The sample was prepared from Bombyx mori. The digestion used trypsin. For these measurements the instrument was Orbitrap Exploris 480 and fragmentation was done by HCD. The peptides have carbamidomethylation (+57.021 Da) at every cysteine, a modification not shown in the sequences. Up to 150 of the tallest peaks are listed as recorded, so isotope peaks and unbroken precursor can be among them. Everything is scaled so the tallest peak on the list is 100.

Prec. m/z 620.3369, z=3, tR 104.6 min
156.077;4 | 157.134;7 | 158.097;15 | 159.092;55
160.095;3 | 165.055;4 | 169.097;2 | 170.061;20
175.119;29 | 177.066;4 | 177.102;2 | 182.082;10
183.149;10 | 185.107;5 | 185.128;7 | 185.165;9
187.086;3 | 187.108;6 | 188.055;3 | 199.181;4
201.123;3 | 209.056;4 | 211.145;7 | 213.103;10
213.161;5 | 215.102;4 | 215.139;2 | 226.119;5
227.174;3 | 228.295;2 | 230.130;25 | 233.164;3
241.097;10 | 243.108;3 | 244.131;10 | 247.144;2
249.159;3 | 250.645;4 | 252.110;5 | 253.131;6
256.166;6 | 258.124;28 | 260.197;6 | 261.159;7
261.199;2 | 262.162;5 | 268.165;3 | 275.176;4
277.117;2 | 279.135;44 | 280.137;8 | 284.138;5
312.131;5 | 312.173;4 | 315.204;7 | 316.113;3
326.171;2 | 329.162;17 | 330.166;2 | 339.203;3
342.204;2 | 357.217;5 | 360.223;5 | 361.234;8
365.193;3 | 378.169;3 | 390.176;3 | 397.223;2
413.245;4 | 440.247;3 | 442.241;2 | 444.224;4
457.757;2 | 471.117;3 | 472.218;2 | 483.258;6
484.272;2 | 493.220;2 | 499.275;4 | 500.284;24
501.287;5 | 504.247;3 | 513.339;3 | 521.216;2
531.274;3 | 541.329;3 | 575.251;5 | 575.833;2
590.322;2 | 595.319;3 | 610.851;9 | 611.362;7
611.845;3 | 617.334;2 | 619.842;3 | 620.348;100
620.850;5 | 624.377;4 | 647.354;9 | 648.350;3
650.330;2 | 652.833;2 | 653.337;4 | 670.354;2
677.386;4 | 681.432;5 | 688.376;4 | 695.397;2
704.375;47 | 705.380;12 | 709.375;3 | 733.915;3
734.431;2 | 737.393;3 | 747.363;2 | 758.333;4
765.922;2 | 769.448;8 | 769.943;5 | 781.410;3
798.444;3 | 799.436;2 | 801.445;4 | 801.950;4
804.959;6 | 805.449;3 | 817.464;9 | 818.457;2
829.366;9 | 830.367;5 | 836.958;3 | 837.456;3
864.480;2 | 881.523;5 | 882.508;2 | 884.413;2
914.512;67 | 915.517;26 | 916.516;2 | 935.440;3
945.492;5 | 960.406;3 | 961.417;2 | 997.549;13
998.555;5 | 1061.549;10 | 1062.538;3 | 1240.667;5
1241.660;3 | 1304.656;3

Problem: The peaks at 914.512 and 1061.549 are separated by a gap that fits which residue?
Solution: Observed 147.037, residue mass 147.035, matched to methionine (M) with oxidation.

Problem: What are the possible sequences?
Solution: WAALLDKM[+15.9949]PLGFPLDR (99%)

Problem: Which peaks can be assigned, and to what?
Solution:
int. AL-CO: 157.134
imm W: 159.092
imm W+i: 160.095
y1: 175.119
int. PL-CO: 183.149
int. AL: 185.128
int. LL-CO: 199.181
int. PL: 211.145
int. LL: 227.174
a2: 230.130
int. DK: 244.131
y4^2: 250.645
int. AAL: 256.166
b2: 258.124
int. PLG: 268.165
int. PLD: 326.171
b3: 329.162
b3+i: 330.166
int. LLD: 342.204
int. LDK: 357.217
b4: 442.241
y8^2: 457.757
y4-NH3: 483.258
y9-CH4SO^2: 499.275
y4: 500.284
y4+i: 501.287
int. LDKM[+15.9949]: 504.247
y9^2: 531.274
y10^2: 595.319
y5: 647.354
y11^2: 652.833
y11^2+i: 653.337
b6: 670.354
y12-CH4SO^2: 677.386
y6: 704.375
y6+i: 705.380
y12^2: 709.375
y13^2: 765.922
y14-CH4SO^2: 769.448
y14-CH4SO^2+i: 769.943
b7: 798.444
y7-H2O: 799.436
y14^2: 801.445
y14^2+i: 801.950
y15-CH4SO^2: 804.959
y7: 817.464
y15^2: 836.958
y15^2+i: 837.456
y8: 914.512
y8+i: 915.517
y8+2i: 916.516
b8: 945.492
y9-CH4SO: 997.549
y9-CH4SO+i: 998.555
y9: 1061.549
y11-CH4SO: 1240.667
y11-CH4SO+i: 1241.660
y11: 1304.656